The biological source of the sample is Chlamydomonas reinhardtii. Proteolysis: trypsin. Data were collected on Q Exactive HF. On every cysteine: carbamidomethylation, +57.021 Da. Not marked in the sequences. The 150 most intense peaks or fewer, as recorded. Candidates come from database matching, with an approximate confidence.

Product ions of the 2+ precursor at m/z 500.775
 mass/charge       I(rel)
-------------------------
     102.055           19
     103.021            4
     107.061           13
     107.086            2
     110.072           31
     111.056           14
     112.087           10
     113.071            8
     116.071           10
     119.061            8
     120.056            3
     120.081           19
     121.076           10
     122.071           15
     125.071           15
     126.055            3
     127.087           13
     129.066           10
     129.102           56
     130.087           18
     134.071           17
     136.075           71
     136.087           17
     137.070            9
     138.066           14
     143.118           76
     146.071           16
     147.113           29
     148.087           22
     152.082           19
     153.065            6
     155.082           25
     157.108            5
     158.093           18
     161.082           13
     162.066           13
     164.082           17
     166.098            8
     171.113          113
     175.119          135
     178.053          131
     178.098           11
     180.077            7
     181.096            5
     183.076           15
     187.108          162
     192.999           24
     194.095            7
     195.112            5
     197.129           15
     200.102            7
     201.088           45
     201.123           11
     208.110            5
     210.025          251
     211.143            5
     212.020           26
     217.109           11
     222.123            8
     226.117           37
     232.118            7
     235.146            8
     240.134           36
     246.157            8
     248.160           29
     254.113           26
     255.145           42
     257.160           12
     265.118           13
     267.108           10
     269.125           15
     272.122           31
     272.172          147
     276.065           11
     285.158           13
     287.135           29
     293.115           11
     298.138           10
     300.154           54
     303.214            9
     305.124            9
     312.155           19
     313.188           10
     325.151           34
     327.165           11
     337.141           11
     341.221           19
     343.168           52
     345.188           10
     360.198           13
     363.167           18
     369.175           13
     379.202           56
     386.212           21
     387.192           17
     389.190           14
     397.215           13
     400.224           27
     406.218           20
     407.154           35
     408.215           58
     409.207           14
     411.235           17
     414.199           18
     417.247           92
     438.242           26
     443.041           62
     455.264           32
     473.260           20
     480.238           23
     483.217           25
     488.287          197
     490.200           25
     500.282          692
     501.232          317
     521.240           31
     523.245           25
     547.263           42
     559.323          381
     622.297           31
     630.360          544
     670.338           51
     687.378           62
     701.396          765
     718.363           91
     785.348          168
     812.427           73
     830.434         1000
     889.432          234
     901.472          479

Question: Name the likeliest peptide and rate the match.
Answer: VAEAAAAIER
Posterior probability: 99%

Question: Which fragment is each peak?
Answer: y1 175.119; y3 417.247; y4 488.287; y5 559.323; y6 630.360; y7 701.396; y8 830.434; y9 901.472; b2 171.113; b3 300.154; y1-18 157.108; y1-17 158.093; y2-17 287.135; y3-17 400.224; y8-18 812.427; a2 143.118; internal AE-18 183.076; internal AE 201.088; internal AEA-18 254.113; internal AEA 272.122; internal AAAA 285.158; imm E 102.055; imm R-17 112.087

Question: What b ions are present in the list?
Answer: b2 and b3.